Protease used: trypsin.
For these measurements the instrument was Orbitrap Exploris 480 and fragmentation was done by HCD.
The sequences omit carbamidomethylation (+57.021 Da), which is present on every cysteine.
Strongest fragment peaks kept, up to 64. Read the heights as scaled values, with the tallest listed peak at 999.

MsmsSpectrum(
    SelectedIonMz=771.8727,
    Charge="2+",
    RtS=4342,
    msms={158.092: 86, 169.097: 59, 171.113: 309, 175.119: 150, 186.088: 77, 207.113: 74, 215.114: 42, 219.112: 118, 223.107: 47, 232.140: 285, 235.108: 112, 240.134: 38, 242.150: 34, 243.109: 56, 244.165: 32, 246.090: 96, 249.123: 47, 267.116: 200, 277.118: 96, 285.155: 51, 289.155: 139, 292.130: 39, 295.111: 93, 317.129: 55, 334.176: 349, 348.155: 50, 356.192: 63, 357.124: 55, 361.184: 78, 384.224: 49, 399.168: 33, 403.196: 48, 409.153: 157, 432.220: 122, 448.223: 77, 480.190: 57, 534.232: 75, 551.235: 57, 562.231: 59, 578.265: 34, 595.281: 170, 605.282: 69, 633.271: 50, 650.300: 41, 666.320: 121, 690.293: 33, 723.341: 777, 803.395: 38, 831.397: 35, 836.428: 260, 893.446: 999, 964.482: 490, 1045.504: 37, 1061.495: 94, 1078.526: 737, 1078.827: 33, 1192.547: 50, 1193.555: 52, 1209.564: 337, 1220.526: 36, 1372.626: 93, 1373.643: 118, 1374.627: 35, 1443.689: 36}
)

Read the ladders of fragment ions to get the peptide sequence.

The neutral mass calculated from the precursor m/z 771.8727 and charge 2+ is 1541.731 Da.

We read the y series from the C-terminus, starting from water plus a proton (19.018):
y1 175.119: +156.101 = R
y2 232.140: +57.021 = G
y3 361.184: +129.044 = E
y4 432.220: +71.036 = A
y5 595.281: +163.061 = Y
y6 666.320: +71.039 = A
y7 723.341: +57.021 = G
y8 836.428: +113.087 = L/I
y9 893.446: +57.018 = G
y10 964.482: +71.036 = A
y11 1078.526: +114.044 = N
y12 1209.564: +131.038 = M
y13 1372.626: +163.062 = Y
From the final y ion to the full peptide (MH+): 170.11 = a gap, perhaps A + V, or G + L/I

b series, reading in from the N-terminus, initial value a proton (1.007):
b2 171.113: +170.106 = a gap, perhaps A + V, or G + L/I
b3 334.176: +163.063 = Y
b ion 650.300: +316.124 = a gap, perhaps C(+57.02) + R

Putting the steps together: [170.106 Da]YMNAGLGAYAEGR. This is not a full sequence. Read L as L or I.

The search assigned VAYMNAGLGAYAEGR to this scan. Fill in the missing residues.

- VA: calculated 170.106, observed 170.106
The whole peptide comes to 1541.730 Da, against 1541.731 measured.

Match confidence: 0.99
Peak annotations: 158.092 y1-NH3 | 171.113 b2 | 175.119 y1 | 186.088 internal-NA | 207.113 internal-AY-CO | 215.114 y2-NH3 | 232.140 y2 | 235.108 internal-AY | 242.150 internal-AGL | 243.109 internal-NAG | 246.090 internal-MN | 267.116 internal-YM-CO | 292.130 internal-GAY | 295.111 internal-YM | 317.129 internal-MNA | 334.176 b3 | 356.192 internal-NAGL | 361.184 y3 | 409.153 internal-YMN | 432.220 y4 | 480.190 internal-AYMN | 562.231 b5-NH3 | 595.281 y5 | 605.282 y12 2+ | 633.271 b6-NH3 | 650.300 b6 | 666.320 y6 | 690.293 b7-NH3 | 723.341 y7 | 836.428 y8 | 893.446 y9 | 964.482 y10 | 1061.495 y11-NH3 | 1078.526 y11 | 1192.547 y12-NH3 | 1193.555 y12-NH3 M+1 | 1209.564 y12 | 1372.626 y13